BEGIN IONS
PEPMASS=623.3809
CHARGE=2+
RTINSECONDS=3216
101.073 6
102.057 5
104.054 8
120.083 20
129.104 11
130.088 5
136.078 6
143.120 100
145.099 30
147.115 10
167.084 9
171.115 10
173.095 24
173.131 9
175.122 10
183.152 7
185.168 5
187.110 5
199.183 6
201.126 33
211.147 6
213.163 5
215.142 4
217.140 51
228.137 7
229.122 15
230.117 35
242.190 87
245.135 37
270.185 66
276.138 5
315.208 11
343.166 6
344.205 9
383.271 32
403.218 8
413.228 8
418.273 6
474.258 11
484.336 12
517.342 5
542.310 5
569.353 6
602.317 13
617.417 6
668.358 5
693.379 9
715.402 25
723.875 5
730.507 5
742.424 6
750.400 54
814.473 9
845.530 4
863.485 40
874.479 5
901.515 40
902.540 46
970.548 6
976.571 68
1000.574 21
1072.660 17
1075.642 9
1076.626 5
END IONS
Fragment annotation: y1 = 175.122, y7 = 693.379, y8 = 750.400, y9 = 863.485, y10 = 976.571, y11 = 1075.642, b1 = 171.115, b2 = 270.185, b3 = 383.271, a1 = 143.120, a2 = 242.190, internal VI-CO = 185.168, internal VI = 213.163, internal GGL = 228.137, Imm-Y = 136.078
Ranked matches:
- (+57.02)-IVILGAGYGGLR: fairly high, 85%
PTMs: carbamidomethylation on the N-terminus | Calculated mass: 1244.7241 Da | Precursor mass error: +18.6 ppm | Matched intensity: 44% | Bond coverage: 6 of 11 | Neutral mass: 1244.747 Da | Order taken from the database: A6-L11

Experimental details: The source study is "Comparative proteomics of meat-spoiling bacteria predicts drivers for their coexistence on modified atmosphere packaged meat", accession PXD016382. Experimental condition: material: bacterial cells; medium: meat simulation medium; time: exponential growth phase. The sample was digested using trypsin. Fragmentation by HCD; spectra measured on Q Exactive HF-X.